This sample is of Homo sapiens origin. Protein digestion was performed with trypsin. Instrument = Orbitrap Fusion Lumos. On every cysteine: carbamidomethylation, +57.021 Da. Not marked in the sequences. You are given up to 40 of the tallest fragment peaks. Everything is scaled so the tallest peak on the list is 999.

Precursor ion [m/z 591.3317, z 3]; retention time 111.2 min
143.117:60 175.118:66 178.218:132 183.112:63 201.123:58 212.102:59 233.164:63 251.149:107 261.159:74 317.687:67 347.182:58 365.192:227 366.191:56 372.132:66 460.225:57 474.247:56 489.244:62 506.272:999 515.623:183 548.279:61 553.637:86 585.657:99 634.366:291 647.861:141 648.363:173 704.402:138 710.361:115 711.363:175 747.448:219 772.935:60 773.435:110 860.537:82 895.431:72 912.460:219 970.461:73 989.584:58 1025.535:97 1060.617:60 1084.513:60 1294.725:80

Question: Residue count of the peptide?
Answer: 15 amino acid residues.

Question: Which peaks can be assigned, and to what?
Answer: y4+ (506.27) | y5+ (634.37) | b3+ (365.19) | y6+ (747.45) | b8+ (912.46) | y13+++ (515.62) | y11++ iso1 (648.36) | y11++ (647.86) | y12++ (704.40) | y13++ iso1 (773.44) | int. HL (251.15) | precursor-NH3+++ (585.66) | b9+ (1025.54) | y14+++ (553.64) | y7+ (860.54) | y11+ (1294.73) | b8-NH3+ (895.43) | y5++ (317.69) | y1+ (175.12) | int. LS-H2O (183.11) | y4-NH3+ (489.24) | b5-NH3+ (548.28) | y13++ (772.94) | y9+ (1060.62) | y8+ (989.58) | int. LS (201.12) | b3-H2O+ (347.18)

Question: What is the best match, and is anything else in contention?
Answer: LNHLSFAELLKPFSR, 99%